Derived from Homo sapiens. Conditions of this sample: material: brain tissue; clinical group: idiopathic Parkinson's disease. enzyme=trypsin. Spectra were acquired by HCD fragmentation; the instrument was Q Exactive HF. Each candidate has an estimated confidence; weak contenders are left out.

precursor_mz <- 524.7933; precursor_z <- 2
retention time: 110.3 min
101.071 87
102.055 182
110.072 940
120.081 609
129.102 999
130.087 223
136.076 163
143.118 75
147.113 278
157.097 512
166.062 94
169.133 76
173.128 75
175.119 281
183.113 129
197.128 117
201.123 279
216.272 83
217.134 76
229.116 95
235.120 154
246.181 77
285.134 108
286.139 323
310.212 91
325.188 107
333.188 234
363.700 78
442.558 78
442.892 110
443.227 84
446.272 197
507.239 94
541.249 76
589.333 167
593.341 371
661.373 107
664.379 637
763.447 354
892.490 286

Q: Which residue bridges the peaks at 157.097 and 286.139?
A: The peaks are 129.042 apart, matching glutamate (E) with residue mass 129.043.

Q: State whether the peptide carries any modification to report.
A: Nope.

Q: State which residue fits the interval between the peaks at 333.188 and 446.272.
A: A residue mass of 113.084, that of leucine or isoleucine (L/I), matches the observed gap of 113.084.

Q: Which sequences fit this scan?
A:
#1 GVEVAFLGTR, 0.99

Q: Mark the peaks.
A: 102.055 imm. E; 120.081 imm. F; 129.102 a(2); 157.097 b(2); 175.119 y(1); 201.123 VE-CO internal; 229.116 VE internal; 286.139 b(3); 333.188 y(3); 446.272 y(4); 593.341 y(5); 664.379 y(6); 763.447 y(7); 892.490 y(8)

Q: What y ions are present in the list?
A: y1, y3, y4, y5, y6, y7 and y8.

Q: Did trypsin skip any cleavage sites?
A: The peptide contains none.